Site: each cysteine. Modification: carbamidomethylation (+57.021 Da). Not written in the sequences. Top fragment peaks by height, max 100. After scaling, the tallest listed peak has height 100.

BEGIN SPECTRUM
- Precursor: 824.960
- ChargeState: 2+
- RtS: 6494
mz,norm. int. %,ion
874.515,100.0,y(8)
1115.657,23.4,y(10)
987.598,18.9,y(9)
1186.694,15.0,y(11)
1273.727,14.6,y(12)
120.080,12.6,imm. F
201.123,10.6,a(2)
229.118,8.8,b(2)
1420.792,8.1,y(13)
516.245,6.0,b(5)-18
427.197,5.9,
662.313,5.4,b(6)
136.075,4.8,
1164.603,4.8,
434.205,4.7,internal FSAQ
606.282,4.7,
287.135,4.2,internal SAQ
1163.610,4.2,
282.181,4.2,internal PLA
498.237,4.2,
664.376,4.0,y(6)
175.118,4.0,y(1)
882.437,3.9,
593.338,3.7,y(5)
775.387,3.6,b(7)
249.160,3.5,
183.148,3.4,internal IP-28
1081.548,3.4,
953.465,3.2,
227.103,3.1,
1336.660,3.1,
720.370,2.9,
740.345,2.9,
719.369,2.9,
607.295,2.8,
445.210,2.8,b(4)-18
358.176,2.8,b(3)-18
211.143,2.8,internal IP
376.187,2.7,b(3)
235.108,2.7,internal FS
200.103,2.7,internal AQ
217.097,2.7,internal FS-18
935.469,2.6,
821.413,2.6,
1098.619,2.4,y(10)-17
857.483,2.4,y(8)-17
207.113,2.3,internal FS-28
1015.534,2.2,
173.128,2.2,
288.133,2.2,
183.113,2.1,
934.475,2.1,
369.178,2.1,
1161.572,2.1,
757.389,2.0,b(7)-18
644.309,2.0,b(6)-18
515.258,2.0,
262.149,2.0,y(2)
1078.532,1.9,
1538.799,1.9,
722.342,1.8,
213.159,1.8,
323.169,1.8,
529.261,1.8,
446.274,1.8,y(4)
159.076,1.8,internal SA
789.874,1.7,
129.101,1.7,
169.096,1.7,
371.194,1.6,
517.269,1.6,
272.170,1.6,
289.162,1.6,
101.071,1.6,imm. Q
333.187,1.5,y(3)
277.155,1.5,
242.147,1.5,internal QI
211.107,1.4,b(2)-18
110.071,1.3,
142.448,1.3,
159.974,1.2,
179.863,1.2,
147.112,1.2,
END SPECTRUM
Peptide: EVFSAQIPLAFLASR
Conf.: 0.99
Lower-ranked matches: none in contention
Formula: C77H121N19O21; Theoretical neutral mass: 1647.8984 Da; Source protein: Transmembrane protein (TGME49_311210, S8EUS1); Location: 660-674; Species: Toxoplasma gondii

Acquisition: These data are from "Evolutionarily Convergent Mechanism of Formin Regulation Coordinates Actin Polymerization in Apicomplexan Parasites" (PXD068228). Derived from Toxoplasma gondii ME49. Sample details: strain: ME49; extract: in-gel tryptic digest. Digestion was done with trypsin. Instrument used: Orbitrap Eclipse.